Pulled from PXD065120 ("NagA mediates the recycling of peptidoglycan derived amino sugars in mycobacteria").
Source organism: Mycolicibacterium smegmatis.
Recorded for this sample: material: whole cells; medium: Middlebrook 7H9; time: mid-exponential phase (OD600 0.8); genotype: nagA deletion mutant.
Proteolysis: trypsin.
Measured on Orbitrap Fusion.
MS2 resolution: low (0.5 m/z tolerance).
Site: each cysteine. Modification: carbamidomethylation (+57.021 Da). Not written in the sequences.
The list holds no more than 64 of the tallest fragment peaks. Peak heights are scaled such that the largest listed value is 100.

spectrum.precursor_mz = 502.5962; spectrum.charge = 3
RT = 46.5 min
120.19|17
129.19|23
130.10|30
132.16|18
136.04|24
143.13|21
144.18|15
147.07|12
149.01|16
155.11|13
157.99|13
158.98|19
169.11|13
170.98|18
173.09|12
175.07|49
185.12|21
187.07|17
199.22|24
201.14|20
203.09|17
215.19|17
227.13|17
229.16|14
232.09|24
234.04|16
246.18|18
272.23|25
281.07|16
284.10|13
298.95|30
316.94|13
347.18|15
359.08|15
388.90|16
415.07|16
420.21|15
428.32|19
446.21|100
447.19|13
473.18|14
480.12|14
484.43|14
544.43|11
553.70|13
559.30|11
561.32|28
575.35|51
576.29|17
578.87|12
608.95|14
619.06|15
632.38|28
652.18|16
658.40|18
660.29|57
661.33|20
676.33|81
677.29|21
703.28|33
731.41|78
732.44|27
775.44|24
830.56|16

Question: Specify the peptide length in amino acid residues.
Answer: 14 residues in total.

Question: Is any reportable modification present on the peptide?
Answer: Modifications to report: none.

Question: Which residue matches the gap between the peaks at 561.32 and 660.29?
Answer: Delta = 98.97; match: valine (V) (residue mass 99.07).

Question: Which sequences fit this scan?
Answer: DRGMTVAVTESLAR, probability 0.99

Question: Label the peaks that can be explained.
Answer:
* 175.07 = y1
* 246.18 = y2
* 359.08 = y3
* 446.21 = y4
* 575.35 = y5
* 676.33 = y6
* 775.44 = y7
* 473.18 = y9++
* 272.23 = b2
* 561.32 = b5
* 660.29 = b6
* 731.41 = b7
* 830.56 = b8
* 229.16 = y2-NH3
* 447.19 = y4 isotope
* 576.29 = y5 isotope
* 661.33 = b6 isotope
* 677.29 = y6 isotope
* 732.44 = b7 isotope